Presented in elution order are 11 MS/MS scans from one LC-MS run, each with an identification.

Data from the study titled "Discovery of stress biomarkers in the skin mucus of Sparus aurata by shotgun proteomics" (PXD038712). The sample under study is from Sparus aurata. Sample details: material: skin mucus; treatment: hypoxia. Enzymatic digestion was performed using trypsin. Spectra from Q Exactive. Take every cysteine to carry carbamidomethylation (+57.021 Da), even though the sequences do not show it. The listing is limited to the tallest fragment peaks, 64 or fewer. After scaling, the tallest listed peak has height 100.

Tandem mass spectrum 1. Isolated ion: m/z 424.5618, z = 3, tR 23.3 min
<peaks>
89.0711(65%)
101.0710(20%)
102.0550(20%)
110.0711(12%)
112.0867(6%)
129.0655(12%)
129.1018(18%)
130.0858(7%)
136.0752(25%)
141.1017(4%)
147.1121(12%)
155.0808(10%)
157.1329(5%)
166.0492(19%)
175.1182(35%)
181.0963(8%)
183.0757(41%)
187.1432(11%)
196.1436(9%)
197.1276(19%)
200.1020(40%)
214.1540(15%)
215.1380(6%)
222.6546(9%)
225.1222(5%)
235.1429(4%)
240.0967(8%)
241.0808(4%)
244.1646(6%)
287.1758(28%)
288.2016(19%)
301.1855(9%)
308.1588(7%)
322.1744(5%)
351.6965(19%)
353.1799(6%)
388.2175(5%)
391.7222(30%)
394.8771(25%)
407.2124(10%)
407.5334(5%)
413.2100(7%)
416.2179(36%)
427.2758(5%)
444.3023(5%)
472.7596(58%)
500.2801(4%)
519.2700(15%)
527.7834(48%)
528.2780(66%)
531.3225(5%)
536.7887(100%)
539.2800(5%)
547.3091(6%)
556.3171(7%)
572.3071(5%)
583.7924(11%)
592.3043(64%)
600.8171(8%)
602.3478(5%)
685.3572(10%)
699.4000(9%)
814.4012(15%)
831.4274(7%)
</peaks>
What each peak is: 147.1121 (y(1)), 831.4274 (y(7)), 416.2179 (y(7)^2), 472.7596 (y(8)^2), 536.7887 (y(9)^2), 600.8171 (y(10)^2), 200.1020 (b(2)), 129.1018 (y(1)-H2O), 130.0858 (y(1)-NH3), 814.4012 (y(7)-NH3), 407.2124 (y(7)-H2O^2), 527.7834 (y(9)-H2O^2), 528.2780 (y(9)-NH3^2), 592.3043 (y(10)-NH3^2), 183.0757 (b(2)-NH3), 101.0710 (imm(Q)), 112.0867 (imm(R-NH3))
Sequence: AQQINRADDLK
Estimated probability: 99%
Mass error: +0.5 ppm
Protein's organism: Sparus aurata
Precursor neutral mass: 1270.664 Da

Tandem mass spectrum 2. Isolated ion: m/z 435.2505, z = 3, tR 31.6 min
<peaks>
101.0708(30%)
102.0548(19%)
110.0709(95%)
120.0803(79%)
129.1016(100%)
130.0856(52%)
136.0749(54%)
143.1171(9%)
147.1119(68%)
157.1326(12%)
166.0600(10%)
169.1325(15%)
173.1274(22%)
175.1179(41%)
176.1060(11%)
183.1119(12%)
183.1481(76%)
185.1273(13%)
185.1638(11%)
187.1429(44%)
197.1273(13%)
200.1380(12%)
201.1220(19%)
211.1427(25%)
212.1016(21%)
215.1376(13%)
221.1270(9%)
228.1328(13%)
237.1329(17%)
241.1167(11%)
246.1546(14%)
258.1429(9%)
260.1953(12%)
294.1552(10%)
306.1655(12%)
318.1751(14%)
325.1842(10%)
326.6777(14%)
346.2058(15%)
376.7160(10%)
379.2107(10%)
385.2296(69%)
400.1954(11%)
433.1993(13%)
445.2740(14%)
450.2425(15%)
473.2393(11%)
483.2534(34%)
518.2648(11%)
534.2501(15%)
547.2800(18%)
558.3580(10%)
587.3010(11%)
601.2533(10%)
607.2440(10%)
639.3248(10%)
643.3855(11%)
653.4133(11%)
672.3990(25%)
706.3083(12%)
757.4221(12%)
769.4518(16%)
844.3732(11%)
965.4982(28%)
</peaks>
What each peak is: 147.1119 (y(1)), 260.1953 (y(2)), 965.4982 (y(8)), 483.2534 (y(8)^2), 473.2393 (b(8)^2), 129.1016 (y(1)-H2O), 130.0856 (y(1)-NH3), 607.2440 (int. PDEHQ), 706.3083 (int. PDEHQV), 101.0708 (imm(Q)), 102.0548 (imm(E)), 110.0709 (imm(H))
Sequence: KPIPDEHQVLK
Estimated probability: 90%
Mass error: +0.1 ppm
Protein's organism: Sparus aurata
Precursor neutral mass: 1302.730 Da

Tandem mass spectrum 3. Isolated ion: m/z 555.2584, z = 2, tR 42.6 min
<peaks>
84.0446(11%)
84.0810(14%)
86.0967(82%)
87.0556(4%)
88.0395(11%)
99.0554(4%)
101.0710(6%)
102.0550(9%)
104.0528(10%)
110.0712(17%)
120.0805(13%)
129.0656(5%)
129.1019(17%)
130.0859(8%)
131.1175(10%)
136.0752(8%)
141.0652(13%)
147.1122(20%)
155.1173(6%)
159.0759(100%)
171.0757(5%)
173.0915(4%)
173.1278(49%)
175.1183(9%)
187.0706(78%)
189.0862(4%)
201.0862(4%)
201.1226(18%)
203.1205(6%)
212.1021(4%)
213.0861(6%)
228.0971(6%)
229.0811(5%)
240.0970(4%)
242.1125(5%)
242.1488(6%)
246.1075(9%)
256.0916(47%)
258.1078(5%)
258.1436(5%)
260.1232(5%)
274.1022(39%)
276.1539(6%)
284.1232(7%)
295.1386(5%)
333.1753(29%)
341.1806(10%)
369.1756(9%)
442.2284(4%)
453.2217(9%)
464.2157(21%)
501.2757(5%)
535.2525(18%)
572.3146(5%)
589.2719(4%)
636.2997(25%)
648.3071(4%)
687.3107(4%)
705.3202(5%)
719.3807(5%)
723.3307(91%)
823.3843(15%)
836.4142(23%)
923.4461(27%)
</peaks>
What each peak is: 147.1122 (y(1)), 276.1539 (y(2)), 333.1753 (y(3)), 464.2157 (y(4)), 535.2525 (y(5)), 636.2997 (y(6)), 723.3307 (y(7)), 836.4142 (y(8)), 923.4461 (y(9)), 187.0706 (b(2)), 274.1022 (b(3)), 129.1019 (y(1)-H2O), 130.0859 (y(1)-NH3), 258.1436 (y(2)-H2O), 705.3202 (y(7)-H2O), 453.2217 (y(9)-H2O^2), 256.0916 (b(3)-H2O), 369.1756 (b(4)-H2O), 88.0395 (a(1)), 159.0759 (a(2)), 246.1075 (a(3)), 171.0757 (int. ST-H2O), 173.0915 (int. TA), 173.1278 (int. SL-CO), 189.0862 (int. ST), 201.1226 (int. SL), 242.1125 (int. STA-H2O), 260.1232 (int. STA), 84.0446 (imm(E-H2O)), 84.0810 (imm(K-NH3)), 86.0967 (imm(L/I)), 102.0550 (imm(E)), 104.0528 (imm(M))
Sequence: DASLSTAMGEK
Estimated probability: 99%
Mass error: -4.3 ppm
Protein's organism: Sparus aurata
Precursor neutral mass: 1108.502 Da

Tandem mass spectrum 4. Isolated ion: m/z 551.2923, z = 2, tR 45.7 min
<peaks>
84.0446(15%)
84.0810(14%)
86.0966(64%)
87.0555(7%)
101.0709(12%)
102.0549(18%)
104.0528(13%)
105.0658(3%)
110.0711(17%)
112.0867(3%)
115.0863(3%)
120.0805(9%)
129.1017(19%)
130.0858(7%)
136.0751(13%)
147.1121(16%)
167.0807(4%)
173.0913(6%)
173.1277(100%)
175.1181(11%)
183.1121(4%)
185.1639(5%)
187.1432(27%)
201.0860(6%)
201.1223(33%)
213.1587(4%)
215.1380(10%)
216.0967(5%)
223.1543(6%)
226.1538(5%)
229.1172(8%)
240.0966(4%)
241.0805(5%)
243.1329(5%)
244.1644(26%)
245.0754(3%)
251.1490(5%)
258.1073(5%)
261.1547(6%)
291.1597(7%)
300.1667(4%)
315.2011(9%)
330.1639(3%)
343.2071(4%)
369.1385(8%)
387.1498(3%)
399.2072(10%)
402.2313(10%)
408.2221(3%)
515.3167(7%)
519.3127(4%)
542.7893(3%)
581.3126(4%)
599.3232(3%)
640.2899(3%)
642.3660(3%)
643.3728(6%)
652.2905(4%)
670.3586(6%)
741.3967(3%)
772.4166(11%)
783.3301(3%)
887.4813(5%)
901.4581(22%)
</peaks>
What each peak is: 147.1121 (y(1)), 244.1644 (y(2)), 315.2011 (y(3)), 402.2313 (y(4)), 515.3167 (y(5)), 643.3728 (y(6)), 772.4166 (y(7)), 901.4581 (y(8)), 201.1223 (b(2)), 330.1639 (b(3)), 129.1017 (y(1)-H2O), 130.0858 (y(1)-NH3), 226.1538 (y(2)-H2O), 183.1121 (b(2)-H2O), 173.1277 (a(2)), 215.1380 (int. LE-CO), 240.0966 (int. EQ-H2O), 243.1329 (int. LE), 258.1073 (int. EQ), 369.1385 (int. EEQ-H2O), 387.1498 (int. EEQ), 84.0446 (imm(E-H2O)), 84.0810 (imm(K-NH3)), 86.0966 (imm(L/I)), 101.0709 (imm(Q)), 102.0549 (imm(E))
Sequence: SLEEQLSAPK
Estimated probability: 99%
Mass error: -1.2 ppm
Protein's organism: Sparus aurata
Precursor neutral mass: 1100.570 Da

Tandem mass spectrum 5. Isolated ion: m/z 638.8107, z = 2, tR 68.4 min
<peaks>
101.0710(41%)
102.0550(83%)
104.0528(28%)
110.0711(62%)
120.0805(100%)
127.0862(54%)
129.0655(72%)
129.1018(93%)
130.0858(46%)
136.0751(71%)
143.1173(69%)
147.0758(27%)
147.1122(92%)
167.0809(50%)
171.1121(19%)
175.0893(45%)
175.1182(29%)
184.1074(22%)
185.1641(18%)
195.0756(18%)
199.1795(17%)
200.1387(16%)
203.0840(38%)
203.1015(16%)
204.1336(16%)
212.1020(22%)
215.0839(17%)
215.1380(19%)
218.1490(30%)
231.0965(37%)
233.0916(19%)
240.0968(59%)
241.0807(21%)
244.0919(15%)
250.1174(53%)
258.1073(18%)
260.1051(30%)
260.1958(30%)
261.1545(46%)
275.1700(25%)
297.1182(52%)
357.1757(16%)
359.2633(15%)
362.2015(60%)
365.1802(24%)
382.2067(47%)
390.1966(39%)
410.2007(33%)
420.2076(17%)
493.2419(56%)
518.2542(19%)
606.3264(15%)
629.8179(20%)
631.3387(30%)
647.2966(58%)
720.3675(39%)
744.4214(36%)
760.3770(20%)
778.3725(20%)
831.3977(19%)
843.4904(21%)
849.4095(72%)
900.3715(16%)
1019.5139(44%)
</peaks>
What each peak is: 147.1122 (y(1)), 204.1336 (y(2)), 261.1545 (y(3)), 362.2015 (y(4)), 493.2419 (y(5)), 606.3264 (y(6)), 720.3675 (y(7)), 849.4095 (y(8)), 1019.5139 (y(10)), 258.1073 (b(2)), 129.1018 (y(1)-H2O), 130.0858 (y(1)-NH3), 831.3977 (y(8)-H2O), 240.0968 (b(2)-H2O), 241.0807 (b(2)-NH3), 297.1182 (b(3)-H2O), 410.2007 (b(4)-H2O), 102.0550 (a(1)), 357.1757 (int. IEN), 101.0710 (imm(Q)), 104.0528 (imm(M))
Sequence: EQGIENIMTGGK
Estimated probability: 99%
Mass error: -4.7 ppm
Protein's organism: Sparus aurata
Precursor neutral mass: 1275.607 Da

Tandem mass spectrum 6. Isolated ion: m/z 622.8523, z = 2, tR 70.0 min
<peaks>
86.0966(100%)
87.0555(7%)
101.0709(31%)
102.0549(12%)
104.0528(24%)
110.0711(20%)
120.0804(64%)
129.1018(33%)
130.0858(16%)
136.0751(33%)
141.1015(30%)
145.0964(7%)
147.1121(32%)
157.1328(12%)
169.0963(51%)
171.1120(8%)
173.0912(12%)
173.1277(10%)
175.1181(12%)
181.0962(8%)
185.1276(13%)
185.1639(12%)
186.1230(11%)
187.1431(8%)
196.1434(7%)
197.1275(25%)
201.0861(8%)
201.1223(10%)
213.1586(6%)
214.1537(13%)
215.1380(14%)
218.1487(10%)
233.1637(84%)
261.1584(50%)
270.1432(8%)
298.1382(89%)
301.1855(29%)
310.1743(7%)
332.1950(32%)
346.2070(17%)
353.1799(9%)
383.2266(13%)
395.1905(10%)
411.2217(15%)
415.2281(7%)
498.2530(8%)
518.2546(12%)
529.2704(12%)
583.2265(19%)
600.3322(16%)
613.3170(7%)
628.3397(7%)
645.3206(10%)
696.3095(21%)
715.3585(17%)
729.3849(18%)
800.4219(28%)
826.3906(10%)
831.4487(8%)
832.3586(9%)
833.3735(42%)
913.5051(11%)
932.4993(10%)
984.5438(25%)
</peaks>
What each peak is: 147.1121 (y(1)), 301.1855 (y(3)), 415.2281 (y(4)), 529.2704 (y(5)), 628.3397 (y(6)), 729.3849 (y(7)), 800.4219 (y(8)), 913.5051 (y(9)), 984.5438 (y(10)), 261.1584 (b(2)), 332.1950 (b(3)), 129.1018 (y(1)-H2O), 130.0858 (y(1)-NH3), 186.1230 (y(2)-H2O), 233.1637 (a(2)), 86.0966 (imm(L/I)), 87.0555 (imm(N)), 120.0804 (imm(F))
Sequence: FIALATVNNPGK
Estimated probability: 99%
Mass error: -1.9 ppm
Protein's organism: Sparus aurata
Precursor neutral mass: 1243.690 Da

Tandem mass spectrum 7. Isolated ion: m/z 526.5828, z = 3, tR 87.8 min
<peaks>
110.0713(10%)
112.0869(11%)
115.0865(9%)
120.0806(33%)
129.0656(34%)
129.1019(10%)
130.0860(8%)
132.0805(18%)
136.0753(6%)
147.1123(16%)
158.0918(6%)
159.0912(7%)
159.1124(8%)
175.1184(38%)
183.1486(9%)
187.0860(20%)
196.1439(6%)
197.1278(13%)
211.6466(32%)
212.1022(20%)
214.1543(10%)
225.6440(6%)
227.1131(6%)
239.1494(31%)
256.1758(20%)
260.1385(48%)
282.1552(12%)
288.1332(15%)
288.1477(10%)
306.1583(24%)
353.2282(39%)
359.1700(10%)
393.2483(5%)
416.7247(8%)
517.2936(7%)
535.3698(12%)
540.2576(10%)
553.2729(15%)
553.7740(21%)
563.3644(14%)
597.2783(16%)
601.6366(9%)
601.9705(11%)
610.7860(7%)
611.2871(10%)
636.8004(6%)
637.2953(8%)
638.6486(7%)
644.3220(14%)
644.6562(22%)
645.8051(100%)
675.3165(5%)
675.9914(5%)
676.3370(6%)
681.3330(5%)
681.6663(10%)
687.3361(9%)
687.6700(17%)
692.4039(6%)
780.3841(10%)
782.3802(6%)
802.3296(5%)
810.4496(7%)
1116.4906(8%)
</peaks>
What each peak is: 175.1184 (y(1)), 288.1477 (y(4)^2), 540.2576 (y(8)^2), 597.2783 (y(9)^2), 645.8051 (y(10)^2), 288.1332 (b(2)), 158.0918 (y(1)-NH3), 802.3296 (y(6)-NH3), 636.8004 (y(10)-H2O^2), 637.2953 (y(10)-NH3^2), 260.1385 (a(2)), 359.1700 (int. PNF), 112.0869 (imm(R-NH3)), 120.0806 (imm(F)), 159.0912 (imm(W))
Sequence: TWPNFIEDERDR
Estimated probability: 90%
Mass error: -0.3 ppm
Protein's organism: Sparus aurata
Precursor neutral mass: 1576.727 Da

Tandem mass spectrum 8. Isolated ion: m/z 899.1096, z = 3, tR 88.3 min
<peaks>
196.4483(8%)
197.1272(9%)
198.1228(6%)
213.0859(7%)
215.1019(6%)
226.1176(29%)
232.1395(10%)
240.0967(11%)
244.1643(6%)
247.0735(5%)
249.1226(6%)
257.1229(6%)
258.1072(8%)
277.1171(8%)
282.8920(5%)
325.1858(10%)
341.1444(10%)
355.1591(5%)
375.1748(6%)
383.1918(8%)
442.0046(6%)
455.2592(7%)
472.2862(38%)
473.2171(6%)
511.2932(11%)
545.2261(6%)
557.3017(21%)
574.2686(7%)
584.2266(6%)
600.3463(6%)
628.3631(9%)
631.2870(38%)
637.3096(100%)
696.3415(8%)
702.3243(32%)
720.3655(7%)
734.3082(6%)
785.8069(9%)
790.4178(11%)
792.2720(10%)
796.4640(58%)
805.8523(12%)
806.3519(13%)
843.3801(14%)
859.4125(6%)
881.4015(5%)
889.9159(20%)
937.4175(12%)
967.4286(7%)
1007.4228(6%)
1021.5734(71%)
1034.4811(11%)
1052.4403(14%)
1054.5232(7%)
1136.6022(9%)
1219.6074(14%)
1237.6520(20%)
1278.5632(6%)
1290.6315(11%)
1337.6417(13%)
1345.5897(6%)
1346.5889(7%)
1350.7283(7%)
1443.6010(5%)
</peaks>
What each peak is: 472.2862 (y(4)), 600.3463 (y(5)), 796.4640 (y(7)), 1021.5734 (y(9)), 511.2932 (y(9)^2), 1136.6022 (y(10)), 1237.6520 (y(11)), 1350.7283 (y(12)), 1219.6074 (y(23)^2), 258.1072 (b(2)), 843.3801 (b(8)), 1345.5897 (b(13)), 455.2592 (y(4)-NH3), 240.0967 (b(2)-H2O), 341.1444 (b(3)-H2O), 584.2266 (b(6)-H2O), 257.1229 (int. GAQ), 325.1858 (int. QPV), 1346.5889 (b(13) 13C)
Sequence: EQTDGAQIDTSQAITDPQPVQPSLR
Estimated probability: 90%
Mass error: -1.0 ppm
Protein's organism: Sparus aurata
Precursor neutral mass: 2694.307 Da

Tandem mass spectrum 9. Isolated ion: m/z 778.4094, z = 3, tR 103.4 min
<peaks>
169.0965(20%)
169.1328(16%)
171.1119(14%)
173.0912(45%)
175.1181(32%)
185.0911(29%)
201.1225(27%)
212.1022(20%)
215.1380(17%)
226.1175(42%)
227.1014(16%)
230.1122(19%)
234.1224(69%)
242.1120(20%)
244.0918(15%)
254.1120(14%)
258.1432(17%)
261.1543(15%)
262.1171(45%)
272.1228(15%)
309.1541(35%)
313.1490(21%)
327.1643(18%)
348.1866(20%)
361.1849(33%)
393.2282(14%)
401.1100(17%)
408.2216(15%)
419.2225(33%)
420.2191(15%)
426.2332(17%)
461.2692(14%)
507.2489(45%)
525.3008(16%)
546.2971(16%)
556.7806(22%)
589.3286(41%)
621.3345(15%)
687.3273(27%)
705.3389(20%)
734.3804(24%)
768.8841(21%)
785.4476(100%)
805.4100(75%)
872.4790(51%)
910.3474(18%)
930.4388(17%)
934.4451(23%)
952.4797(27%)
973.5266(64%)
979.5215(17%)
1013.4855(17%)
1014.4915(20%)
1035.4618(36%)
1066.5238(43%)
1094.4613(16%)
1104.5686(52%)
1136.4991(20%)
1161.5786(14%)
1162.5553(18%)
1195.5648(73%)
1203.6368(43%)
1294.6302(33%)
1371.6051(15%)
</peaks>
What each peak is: 419.2225 (y(4)), 589.3286 (y(6)), 785.4476 (y(8)), 393.2282 (y(8)^2), 872.4790 (y(9)), 973.5266 (y(10)), 1104.5686 (y(11)), 1203.6368 (y(12)), 173.0912 (b(2)), 705.3389 (b(8)), 258.1432 (y(5)-NH3^2), 242.1120 (b(3)-H2O), 313.1490 (b(4)-H2O), 687.3273 (b(8)-H2O), 1013.4855 (b(11)-H2O), 212.1022 (int. ASA-H2O), 230.1122 (int. ASA), 309.1541 (int. PQT-H2O), 327.1643 (int. PQT), 426.2332 (int. SLPQ), 525.3008 (int. PQTVV), 1014.4915 (b(11)-H2O 13C)
Sequence: TASASSSLPQTVVMTSPVGLSQGK
Estimated probability: 90%
Mass error: +5.1 ppm
Protein's organism: Sparus aurata
Precursor neutral mass: 2332.206 Da

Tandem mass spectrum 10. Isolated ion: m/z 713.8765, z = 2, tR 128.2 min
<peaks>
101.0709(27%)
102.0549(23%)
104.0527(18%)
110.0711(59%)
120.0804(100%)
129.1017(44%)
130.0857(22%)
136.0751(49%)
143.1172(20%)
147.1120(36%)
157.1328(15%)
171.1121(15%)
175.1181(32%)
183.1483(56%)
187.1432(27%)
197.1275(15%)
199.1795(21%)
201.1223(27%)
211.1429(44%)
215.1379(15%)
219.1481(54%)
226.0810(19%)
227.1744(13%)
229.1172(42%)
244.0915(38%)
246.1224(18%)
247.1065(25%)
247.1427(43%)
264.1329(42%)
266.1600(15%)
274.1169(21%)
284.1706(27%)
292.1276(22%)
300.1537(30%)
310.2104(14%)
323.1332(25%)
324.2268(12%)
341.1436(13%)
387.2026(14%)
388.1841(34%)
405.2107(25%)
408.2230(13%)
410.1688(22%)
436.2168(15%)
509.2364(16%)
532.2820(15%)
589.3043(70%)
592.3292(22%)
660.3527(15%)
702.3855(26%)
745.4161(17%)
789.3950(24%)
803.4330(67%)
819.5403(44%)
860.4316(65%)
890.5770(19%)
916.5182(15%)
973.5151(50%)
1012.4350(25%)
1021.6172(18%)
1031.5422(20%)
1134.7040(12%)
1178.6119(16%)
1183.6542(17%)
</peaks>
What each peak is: 147.1120 (y(1)), 660.3527 (y(6)), 789.3950 (y(7)), 860.4316 (y(8)), 973.5151 (y(9)), 1183.6542 (y(11)), 592.3292 (y(11)^2), 244.0915 (b(2)), 341.1436 (b(3)), 129.1017 (y(1)-H2O), 130.0857 (y(1)-NH3), 226.0810 (b(2)-H2O), 323.1332 (b(3)-H2O), 436.2168 (b(4)-H2O), 102.0549 (a(1)), 324.2268 (int. PLL)
Sequence: ENPLLAEAEALEK
Estimated probability: 99%
Mass error: +2.3 ppm
Protein's organism: Sparus aurata
Precursor neutral mass: 1425.738 Da

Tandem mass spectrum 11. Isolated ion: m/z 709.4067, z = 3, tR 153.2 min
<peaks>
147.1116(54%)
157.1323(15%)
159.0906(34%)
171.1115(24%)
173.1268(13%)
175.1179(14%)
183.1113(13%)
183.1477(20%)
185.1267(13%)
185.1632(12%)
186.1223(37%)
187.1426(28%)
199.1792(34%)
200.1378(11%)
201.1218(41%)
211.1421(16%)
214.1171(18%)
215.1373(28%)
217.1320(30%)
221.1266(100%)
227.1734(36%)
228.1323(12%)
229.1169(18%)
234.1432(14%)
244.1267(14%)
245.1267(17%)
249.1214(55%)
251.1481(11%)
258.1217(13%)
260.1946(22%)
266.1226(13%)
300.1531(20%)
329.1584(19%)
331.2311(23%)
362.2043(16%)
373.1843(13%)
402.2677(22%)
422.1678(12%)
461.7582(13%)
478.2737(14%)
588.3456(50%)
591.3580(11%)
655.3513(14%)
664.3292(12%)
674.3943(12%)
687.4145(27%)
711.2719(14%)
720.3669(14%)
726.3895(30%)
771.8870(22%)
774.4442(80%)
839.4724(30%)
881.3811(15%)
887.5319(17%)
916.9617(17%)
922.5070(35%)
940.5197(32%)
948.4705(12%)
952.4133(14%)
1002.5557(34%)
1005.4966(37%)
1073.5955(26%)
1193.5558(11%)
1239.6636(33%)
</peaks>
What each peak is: 147.1116 (y(1)), 260.1946 (y(2)), 331.2311 (y(3)), 402.2677 (y(4)), 588.3456 (y(5)), 687.4145 (y(6)), 774.4442 (y(7)), 887.5319 (y(8)), 1002.5557 (y(9)), 1073.5955 (y(10)), 249.1214 (b(2)), 362.2043 (b(3)), 655.3513 (b(6)), 726.3895 (b(7)), 839.4724 (b(8)), 940.5197 (b(9)), 1239.6636 (b(12)), 922.5070 (b(9)-H2O), 461.7582 (b(9)-H2O^2), 221.1266 (a(2)), 157.1323 (int. AI-CO), 173.1268 (int. LS-CO), 183.1113 (int. LS-H2O), 185.1267 (int. AI), 187.1426 (int. IT-CO), 201.1218 (int. LS), 215.1373 (int. IT), 229.1169 (int. DL), 258.1217 (int. WA), 266.1226 (int. GHA), 300.1531 (int. LAD), 329.1584 (int. WAA), 373.1843 (int. SVW), 159.0906 (imm(W))
Sequence: TFLVGHAITLADLSVWAALK
Estimated probability: 99%
Mass error: +2.2 ppm
Protein's organism: Sparus aurata
Precursor neutral mass: 2125.198 Da